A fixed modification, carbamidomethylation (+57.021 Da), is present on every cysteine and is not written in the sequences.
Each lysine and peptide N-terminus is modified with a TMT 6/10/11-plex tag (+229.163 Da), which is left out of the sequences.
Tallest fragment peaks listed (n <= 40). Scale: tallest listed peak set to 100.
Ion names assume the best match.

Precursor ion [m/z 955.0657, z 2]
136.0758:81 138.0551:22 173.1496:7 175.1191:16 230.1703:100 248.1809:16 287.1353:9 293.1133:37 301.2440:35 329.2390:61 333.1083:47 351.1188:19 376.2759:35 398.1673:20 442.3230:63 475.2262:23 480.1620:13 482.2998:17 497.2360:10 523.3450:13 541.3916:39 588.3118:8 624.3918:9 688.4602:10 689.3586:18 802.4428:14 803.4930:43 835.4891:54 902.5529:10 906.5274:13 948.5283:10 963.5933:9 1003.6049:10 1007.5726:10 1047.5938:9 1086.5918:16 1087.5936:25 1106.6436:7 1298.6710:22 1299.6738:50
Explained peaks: 230.17: intact tag, 301.24: a(1), 329.24: b(1), 376.28: y(1), 442.32: b(2), 523.35: y(2), 541.39: b(3), 624.39: y(3), 688.46: b(4), 803.49: b(5), 835.49: y(5), 902.55: b(6), 906.53: y(6), 1003.60: b(7), 1007.57: y(7), 1106.64: y(8)
Top candidate: VLVFDVTAPNTFK (confidence 99%)
Calculated monoisotopic mass: 1908.1126 Da; Precursor mass error: +2.2 ppm; Backbone bonds with an ion: 11 of 12; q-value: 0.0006; From protein: Ras-related protein Rab-7a (RAB7A, P51149); Position in protein: 85-97; Taxon: Homo sapiens; Termini: one end was not made by the enzyme

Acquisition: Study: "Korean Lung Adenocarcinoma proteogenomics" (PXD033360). organism=Homo sapiens. The sample: material: lung tissue; clinical group: never-smoker lung adenocarcinoma without EGFR or ALK alteration; extract: tryptic peptides, high-pH reversed-phase fraction, global proteome; fraction: 1. Digest: trypsin. Fragmentation: HCD; instrument: Q Exactive.